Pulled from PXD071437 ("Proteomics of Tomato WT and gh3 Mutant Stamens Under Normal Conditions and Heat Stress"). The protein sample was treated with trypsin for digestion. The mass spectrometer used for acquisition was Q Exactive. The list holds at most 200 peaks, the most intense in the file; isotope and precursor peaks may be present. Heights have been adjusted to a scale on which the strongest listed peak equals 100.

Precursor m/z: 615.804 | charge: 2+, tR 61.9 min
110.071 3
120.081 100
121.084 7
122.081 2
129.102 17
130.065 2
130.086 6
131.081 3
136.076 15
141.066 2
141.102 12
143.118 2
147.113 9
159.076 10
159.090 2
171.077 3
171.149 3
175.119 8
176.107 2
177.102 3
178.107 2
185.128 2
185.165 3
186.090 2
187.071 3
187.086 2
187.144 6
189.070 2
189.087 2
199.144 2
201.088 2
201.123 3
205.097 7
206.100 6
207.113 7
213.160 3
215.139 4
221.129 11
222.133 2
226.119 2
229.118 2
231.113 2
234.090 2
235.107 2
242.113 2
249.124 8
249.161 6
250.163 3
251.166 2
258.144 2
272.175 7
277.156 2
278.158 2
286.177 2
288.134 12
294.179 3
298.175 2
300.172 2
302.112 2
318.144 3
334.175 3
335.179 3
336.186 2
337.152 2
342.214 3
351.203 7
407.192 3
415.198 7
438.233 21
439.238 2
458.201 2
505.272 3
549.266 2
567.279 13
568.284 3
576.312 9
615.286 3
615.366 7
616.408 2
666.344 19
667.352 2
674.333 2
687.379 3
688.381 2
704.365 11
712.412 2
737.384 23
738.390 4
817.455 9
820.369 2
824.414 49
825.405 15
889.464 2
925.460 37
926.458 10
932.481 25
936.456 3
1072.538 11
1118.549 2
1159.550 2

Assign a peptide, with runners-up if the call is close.
ASFTSAVESGFK, high

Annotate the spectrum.
imm F 120.081, imm F M+1 121.084, y1-H2O 129.102, y1-NH3 130.086, a2 131.081, b2-H2O 141.066, y1 147.113, b2 159.076, int. TS-H2O 171.077, int. GF-CO 177.102, int. TS 189.087, int. VE-CO 201.123, int. GF 205.097, int. SF-CO 207.113, int. FT-CO 221.129, int. FT-CO M+1 222.133, int. VE 229.118, int. FT-H2O 231.113, int. SF 235.107, int. FT 249.124, int. SAV 258.144, y2-NH3 277.156, b3-H2O 288.134, y2 294.179, y3-NH3 334.175, y3 351.203, b4 407.192, y4 438.233, y4 M+1 439.238, y5-H2O 549.266, y5 567.279, y5 M+1 568.284, y6 666.344, y6 M+1 667.352, y7 737.384, y7 M+1 738.390, y8 824.414, y9 925.460, y9 M+1 926.458, y10 1072.538, y11 1159.550

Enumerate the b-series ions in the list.
b2 and b4.